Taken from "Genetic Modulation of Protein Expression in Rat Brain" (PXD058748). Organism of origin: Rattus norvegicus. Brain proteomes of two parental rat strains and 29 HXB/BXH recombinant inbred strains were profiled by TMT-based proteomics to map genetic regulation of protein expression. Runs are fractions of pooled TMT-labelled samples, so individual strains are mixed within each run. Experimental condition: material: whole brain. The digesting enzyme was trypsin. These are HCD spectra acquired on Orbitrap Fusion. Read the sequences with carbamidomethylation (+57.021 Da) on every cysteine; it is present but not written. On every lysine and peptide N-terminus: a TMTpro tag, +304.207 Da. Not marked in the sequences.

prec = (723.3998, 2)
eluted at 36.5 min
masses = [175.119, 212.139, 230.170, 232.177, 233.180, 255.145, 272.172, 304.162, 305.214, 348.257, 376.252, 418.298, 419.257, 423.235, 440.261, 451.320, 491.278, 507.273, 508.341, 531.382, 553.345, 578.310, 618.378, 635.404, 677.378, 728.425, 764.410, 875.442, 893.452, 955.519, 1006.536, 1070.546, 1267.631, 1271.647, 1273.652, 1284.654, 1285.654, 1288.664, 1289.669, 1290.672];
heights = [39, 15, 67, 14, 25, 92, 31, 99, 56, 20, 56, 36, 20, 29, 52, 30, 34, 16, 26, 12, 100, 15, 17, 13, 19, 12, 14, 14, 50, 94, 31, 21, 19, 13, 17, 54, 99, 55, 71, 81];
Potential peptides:
#1 ADSVSELPAPR (near certain, 99%)
PTMs: only the fixed ones | Elemental formula: C56[13C]7H105N15[15N]2O21 | Calculated monoisotopic mass: 1444.7846 Da | Precursor mass error: +0.3 ppm | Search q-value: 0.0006 | Protein match: Choline O-acetyltransferase (Chat, P32738) | Location: 363-373 | Protein's organism: Rattus norvegicus | Order taken from the database: P8-A9
Fragment annotation: y1 (175.119); y2-NH3 (255.145); y2 (272.172); tag ion (305.214); a1 (348.257); b1 (376.252); y4-NH3 (423.235); y4 (440.261); b2 (491.278); y5 (553.345); b3 (578.310); b4 (677.378); b5 (764.410); b6-H2O (875.442); b6 (893.452); y9 (955.519); b7 (1006.536); y10 (1070.546)